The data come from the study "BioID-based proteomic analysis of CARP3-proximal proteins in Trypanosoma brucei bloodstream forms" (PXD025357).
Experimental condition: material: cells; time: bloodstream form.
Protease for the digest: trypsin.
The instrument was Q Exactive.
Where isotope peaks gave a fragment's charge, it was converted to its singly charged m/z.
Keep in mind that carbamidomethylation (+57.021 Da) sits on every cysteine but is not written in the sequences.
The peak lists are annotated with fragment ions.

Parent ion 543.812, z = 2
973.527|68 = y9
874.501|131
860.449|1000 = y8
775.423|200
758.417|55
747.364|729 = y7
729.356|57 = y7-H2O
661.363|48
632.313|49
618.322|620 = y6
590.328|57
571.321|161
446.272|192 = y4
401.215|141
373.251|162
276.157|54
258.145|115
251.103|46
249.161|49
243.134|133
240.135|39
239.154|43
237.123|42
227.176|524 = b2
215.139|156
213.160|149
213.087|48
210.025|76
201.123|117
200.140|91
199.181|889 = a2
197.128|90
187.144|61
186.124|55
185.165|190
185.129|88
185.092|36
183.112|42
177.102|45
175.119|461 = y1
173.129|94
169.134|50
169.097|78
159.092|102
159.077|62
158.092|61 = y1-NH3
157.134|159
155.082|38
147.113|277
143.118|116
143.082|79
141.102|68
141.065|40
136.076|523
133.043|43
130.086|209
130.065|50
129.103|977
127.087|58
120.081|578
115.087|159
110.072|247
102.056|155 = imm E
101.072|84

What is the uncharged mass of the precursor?
1085.609 Da, i.e. (m/z − 1.00728) × 2.

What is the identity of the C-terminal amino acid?
R, that is, arginine.

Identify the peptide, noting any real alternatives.
LLLEGDSALR
Certainty: secure

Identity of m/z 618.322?
It is y6 at m/z 618.322: the last 6 residues (GDSALR), charge 1+.

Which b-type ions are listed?
b2.